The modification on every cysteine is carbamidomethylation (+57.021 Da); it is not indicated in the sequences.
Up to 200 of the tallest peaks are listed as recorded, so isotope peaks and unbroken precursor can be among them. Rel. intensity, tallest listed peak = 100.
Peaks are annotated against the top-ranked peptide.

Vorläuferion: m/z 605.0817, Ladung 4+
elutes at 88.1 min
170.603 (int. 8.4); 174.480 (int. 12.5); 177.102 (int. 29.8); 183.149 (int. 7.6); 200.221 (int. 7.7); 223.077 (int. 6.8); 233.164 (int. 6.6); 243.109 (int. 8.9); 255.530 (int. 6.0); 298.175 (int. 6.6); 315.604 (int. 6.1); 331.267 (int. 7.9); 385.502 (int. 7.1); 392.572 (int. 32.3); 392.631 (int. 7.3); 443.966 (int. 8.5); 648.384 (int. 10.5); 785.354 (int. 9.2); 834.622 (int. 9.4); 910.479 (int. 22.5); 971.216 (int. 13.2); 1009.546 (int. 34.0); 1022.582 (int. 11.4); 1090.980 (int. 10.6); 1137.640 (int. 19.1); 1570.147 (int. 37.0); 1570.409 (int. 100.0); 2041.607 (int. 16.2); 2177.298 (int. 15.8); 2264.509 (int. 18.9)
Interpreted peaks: y5 (648.384), y7 +FD (910.479), y8 +V (1009.546), y9 +K (1137.640), a2 (177.102), int(LSP) (298.175)
Peptide: GFNQFILSPIYKVFDTIMRK
P(correct): 0.60
Next best: another sequence or form, 0.40
Neutral mass: 2416.298 Da

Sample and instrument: Sample origin: Schistosoma mansoni. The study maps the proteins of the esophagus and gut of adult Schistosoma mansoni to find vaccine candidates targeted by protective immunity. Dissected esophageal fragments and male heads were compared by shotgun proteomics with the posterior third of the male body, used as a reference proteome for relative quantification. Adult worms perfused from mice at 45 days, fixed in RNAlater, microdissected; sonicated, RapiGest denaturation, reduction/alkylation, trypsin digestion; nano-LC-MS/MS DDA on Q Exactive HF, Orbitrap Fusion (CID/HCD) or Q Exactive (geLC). The sample: material: esophageal fragment; time: adult, 45 days after mouse infection. Peptides were generated by digestion with trypsin.